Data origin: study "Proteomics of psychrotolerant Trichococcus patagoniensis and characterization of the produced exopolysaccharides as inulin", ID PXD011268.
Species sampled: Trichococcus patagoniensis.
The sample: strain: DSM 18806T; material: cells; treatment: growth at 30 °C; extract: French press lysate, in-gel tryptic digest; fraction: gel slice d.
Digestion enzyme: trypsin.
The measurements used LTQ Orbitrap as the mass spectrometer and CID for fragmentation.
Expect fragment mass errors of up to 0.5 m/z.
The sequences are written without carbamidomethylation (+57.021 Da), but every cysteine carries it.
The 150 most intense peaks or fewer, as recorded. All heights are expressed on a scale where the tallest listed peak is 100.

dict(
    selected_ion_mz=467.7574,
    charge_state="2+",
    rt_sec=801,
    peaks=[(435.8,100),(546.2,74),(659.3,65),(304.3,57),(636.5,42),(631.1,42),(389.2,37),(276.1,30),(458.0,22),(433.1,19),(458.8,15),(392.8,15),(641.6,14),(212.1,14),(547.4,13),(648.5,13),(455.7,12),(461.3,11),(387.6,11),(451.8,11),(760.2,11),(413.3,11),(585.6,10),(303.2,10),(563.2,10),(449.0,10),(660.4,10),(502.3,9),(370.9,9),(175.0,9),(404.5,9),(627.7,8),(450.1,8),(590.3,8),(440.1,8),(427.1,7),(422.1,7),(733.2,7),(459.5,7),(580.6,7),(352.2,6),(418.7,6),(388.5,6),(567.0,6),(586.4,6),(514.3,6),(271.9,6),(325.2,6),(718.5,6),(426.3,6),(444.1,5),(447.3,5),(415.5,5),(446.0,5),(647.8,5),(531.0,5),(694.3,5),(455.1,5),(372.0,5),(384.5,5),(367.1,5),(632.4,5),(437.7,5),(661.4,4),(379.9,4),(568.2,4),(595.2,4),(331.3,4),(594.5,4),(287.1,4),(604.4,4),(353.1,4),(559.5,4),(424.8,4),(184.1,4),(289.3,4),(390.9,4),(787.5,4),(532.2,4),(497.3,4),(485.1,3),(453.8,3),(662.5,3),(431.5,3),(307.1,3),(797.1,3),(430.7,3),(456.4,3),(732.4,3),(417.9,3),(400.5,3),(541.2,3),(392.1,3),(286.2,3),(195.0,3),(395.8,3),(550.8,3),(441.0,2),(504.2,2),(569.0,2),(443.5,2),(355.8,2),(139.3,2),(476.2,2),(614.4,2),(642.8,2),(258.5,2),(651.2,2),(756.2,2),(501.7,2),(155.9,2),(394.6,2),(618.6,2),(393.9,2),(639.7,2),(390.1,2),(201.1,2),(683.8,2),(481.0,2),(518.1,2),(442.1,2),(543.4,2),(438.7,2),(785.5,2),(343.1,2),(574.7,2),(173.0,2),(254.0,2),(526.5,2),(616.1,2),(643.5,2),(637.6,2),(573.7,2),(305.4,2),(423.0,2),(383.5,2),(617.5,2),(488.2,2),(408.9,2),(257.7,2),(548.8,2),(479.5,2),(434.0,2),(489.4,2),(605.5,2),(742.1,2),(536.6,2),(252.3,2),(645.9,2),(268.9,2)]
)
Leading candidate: M[Oxidation]KLLEER (0.99)
Calculated monoisotopic mass: 933.4954 Da
Bonds covered: 4 of 6
Source protein: Xanthine phosphoribosyltransferase (xpt, A0A2T5IRA1)
Position in protein: 1-7
Measured neutral mass: 933.500 Da
Order not fixed by the main ion series: M1-K2
Identified fragments:
- 546.2: y4
- 659.3: y5
- 389.2: b3
- 276.1: b2
- 433.1: y3
- 547.4: y4 iso1
- 760.2: b6
- 660.4: y5 iso1
- 502.3: b4
- 175.0: y1
- 390.1: b3 iso1
- 434.0: y3 iso1